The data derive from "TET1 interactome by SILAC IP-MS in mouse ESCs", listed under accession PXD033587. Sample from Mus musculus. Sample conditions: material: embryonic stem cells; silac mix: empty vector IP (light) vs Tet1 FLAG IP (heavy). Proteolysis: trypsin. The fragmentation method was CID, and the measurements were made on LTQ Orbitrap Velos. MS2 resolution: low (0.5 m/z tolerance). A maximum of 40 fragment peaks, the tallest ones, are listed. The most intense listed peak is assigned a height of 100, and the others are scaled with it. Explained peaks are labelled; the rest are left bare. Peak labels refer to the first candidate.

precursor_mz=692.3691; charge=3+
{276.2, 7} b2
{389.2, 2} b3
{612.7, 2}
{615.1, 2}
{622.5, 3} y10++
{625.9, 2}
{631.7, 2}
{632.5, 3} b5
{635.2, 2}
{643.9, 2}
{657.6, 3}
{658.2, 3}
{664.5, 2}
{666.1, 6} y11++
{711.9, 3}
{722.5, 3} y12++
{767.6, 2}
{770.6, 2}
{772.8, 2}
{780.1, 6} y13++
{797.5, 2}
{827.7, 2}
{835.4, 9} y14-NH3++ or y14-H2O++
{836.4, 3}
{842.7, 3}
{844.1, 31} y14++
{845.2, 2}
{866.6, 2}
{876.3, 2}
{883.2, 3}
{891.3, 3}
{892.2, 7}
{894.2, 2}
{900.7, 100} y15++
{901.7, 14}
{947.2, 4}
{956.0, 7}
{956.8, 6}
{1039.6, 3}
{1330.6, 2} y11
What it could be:
1. FQIQDISVETEDNK(+8.01)EK(+8.01)K(+8.01), very likely
Modifications: a heavy SILAC label on K14, a heavy SILAC label on K16 and a heavy SILAC label on K17; Molecular formula: C70[13C]18H143N17[15N]6O33; Theoretical neutral mass: 2074.0645 Da; Explained intensity: 64%; Bond coverage: 6 of 16; Observed mass: 2074.085 Da; Order not shown by the fragments: F1-Q2, V8-K17